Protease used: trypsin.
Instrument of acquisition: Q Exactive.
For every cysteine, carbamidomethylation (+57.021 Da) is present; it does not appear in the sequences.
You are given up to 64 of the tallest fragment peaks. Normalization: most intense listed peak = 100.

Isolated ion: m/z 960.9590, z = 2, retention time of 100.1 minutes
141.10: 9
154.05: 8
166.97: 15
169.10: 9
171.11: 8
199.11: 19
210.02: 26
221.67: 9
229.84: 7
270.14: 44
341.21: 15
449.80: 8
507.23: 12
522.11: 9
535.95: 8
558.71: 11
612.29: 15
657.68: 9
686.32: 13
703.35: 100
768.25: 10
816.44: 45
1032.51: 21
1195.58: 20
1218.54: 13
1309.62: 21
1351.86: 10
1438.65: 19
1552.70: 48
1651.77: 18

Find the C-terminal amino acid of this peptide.
Arginine, symbol R.

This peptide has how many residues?
Residue count: 17.

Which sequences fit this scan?
TPAVNENYTDIPVSNMR [very high]

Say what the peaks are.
{"507.23": "y_4", "703.35": "y_6", "816.44": "y_7", "1032.51": "y_9", "1195.58": "y_10", "1309.62": "y_11", "1438.65": "y_12", "1552.70": "y_13", "1651.77": "y_14", "199.11": "b_2", "270.14": "b_3", "612.29": "b_6", "1218.54": "b_11", "686.32": "y_6-NH3", "171.11": "a_2", "141.10": "internal PA-CO", "169.10": "internal PA"}